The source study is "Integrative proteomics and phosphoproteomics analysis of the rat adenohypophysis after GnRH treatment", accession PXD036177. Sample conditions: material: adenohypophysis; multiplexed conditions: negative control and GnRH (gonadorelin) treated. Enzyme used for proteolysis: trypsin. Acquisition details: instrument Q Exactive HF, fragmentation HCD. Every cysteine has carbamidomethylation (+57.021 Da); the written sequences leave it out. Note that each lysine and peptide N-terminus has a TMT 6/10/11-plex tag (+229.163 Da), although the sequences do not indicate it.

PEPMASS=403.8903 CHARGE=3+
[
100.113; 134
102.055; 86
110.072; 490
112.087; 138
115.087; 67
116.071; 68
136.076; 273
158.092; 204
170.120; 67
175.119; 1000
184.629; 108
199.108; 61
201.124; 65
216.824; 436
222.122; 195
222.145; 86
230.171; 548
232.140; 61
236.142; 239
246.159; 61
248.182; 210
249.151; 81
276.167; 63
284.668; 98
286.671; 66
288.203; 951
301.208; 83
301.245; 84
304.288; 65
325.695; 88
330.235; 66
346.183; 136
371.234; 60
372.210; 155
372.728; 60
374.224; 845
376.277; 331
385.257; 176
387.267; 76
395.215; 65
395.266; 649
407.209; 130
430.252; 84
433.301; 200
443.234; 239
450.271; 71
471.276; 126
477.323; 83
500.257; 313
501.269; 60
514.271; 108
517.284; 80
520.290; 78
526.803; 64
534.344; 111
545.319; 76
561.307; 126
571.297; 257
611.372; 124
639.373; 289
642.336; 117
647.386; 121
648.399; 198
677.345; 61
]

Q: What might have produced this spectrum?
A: SGPPAAGPGNR (99%)

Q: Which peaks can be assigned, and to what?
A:
ion	m/z
immonium R-17	112.087
y1-17	158.092
y1	175.119
y4(2+)	222.122
tag ion	230.171
y3	346.183
b2	374.224
y4	443.234
b3	471.276
y5	500.257
y6	571.297
a5	611.372
b5	639.373
y7	642.336